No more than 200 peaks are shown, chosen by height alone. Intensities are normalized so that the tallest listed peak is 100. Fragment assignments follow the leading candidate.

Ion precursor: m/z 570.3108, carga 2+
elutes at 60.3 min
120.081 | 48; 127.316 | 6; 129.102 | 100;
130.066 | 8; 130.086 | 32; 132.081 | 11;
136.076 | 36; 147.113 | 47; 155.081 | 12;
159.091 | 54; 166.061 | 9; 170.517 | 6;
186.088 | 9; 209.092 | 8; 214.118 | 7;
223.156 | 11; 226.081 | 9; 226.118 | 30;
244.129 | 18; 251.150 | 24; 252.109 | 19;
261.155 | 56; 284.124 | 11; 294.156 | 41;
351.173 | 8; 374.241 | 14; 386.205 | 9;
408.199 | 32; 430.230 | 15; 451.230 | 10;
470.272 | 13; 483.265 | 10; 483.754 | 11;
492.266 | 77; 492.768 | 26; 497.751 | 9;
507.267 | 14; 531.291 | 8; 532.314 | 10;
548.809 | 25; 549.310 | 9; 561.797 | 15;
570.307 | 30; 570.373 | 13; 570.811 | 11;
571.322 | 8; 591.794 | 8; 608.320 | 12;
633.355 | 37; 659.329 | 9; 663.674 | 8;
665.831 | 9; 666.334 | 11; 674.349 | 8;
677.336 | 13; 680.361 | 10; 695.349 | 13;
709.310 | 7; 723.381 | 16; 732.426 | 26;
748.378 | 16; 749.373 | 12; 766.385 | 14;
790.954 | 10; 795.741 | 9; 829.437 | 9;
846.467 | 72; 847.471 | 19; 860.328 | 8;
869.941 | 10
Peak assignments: 147.113: y(1), 261.155: y(2), 374.241: y(3), 532.314: y(5), 633.355: y(6), 732.426: y(7), 846.467: y(8), 492.266: y(9)^2+, 294.156: b(2), 408.199: b(3), 507.267: b(4), 608.320: b(5), 695.349: b(6), 766.385: b(7), 130.086: y(1)-17, 244.129: y(2)-17, 829.437: y(8)-17, 483.265: y(9)-18^2+, 483.754: y(9)-17^2+, 677.336: b(6)-18, 748.378: b(7)-18, 129.102: a(1), 561.797: precursor-17^2+, 214.118: internal-NV, 252.109: internal-HN, 386.205: internal-SALN, 492.768: y(9)^2+ isotope, 847.471: y(8) isotope
Interpretation: (carb)-LHNVTSALNK [0.90]
Molecular formula: C48H82N16O16
Error: -2.1 ppm
Bonds covered: 9 of 9
Residues whose order the peaks leave open: none

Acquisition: Peptides were generated by digestion with trypsin. Instrument and fragmentation method: Orbitrap Exploris 480, HCD.